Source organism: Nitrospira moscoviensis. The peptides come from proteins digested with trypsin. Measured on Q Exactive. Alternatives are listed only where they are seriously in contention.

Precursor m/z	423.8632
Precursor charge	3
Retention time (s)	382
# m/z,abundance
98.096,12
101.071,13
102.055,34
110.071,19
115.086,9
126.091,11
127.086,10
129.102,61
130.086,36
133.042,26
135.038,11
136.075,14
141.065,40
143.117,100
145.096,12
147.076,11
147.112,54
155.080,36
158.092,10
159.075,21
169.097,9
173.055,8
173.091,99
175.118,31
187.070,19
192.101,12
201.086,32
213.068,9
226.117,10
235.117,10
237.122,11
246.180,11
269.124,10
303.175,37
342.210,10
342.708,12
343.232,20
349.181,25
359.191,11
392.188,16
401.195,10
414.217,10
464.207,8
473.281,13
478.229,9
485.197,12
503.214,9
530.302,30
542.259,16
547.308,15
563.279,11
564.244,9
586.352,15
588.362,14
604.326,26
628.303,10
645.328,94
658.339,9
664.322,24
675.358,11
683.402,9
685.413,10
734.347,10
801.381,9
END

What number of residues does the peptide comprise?
A total of 13 residues.

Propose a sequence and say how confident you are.
ADGAGPHTVDSSR
Probability correct: 99%

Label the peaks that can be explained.
110.071 → H immonium
158.092 → y1-17
159.075 → a2
175.118 → y1
187.070 → b2
349.181 → y3
392.188 → y7-18^2+
401.195 → y7^2+
464.207 → y4
478.229 → y9^2+
542.259 → y11^2+
563.279 → y5
664.322 → y6
801.381 → y7

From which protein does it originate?
Heme-binding protein (NITMOv2_0998, A0A0K2G927), residues 83 to 95.